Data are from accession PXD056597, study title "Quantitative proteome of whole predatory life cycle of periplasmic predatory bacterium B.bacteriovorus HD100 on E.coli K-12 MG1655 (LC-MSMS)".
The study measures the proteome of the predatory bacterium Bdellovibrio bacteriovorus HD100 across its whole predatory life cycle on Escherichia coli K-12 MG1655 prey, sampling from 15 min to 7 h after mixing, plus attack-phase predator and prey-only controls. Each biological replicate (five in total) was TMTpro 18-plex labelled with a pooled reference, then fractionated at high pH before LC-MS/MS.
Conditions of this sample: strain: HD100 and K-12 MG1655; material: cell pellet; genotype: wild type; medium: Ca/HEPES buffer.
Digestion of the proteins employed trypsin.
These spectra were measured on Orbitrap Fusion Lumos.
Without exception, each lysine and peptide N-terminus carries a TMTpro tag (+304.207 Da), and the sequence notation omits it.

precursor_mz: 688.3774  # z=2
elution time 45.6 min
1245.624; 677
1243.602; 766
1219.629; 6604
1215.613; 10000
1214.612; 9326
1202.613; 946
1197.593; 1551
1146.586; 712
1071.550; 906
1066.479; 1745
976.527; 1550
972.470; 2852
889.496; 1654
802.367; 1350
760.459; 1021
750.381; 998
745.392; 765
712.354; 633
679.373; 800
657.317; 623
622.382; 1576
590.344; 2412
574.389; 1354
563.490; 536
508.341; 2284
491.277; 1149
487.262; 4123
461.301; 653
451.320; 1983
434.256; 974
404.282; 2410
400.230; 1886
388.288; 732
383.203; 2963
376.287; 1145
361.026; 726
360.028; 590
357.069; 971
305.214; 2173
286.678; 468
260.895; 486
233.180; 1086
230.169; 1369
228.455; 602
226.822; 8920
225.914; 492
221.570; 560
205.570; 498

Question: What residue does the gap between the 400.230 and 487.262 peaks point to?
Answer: Peak-to-peak difference 87.032; matches serine (S), residue mass 87.032.

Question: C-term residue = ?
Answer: Arginine (R).

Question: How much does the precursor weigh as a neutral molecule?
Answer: Subtract 1.00728 from the m/z and multiply the result by 2: 1374.740 Da.

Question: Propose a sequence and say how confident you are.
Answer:
#1 VGIDAESPGAR: 99%

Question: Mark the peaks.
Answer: 400.230 y4; 487.262 y5; 802.367 y8; 972.470 y10; 404.282 b1; 461.301 b2; 574.389 b3; 760.459 b5; 889.496 b6; 976.527 b7; 383.203 y4-NH3; 376.287 a1; 679.373 p-H2O++; 305.214 intact tag